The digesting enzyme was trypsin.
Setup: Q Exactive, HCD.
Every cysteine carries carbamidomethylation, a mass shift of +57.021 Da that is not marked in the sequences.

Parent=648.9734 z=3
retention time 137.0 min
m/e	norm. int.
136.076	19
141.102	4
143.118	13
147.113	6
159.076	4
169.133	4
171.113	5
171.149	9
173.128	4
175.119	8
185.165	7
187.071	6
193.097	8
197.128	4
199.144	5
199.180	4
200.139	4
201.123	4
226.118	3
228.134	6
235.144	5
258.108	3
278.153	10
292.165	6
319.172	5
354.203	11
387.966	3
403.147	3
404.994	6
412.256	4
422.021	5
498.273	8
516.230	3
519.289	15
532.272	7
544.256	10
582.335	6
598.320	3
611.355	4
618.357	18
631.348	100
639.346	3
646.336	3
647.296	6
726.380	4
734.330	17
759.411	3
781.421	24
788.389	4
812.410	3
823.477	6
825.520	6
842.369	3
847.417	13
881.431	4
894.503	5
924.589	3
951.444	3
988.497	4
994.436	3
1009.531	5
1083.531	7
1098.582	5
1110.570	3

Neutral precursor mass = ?
Multiplying (m/z − 1.00728) by 3 gives a neutral mass of 1943.898 Da.

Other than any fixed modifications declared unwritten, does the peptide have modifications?
Yes. Mods: oxidation on M9.

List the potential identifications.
{"VVQEAFNYM(ox)LSDAAQDK": "secure"}

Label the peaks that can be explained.
| m/z | ion |
|---|---|
| 147.113 | y1 |
| 532.272 | y5 |
| 647.296 | y6 |
| 734.330 | y7 |
| 847.417 | y8 |
| 994.436 | y9 |
| 199.144 | b2 |
| 788.389 | b7 |
| 951.444 | b8 |
| 171.149 | a2 |
| 136.076 | immonium Y |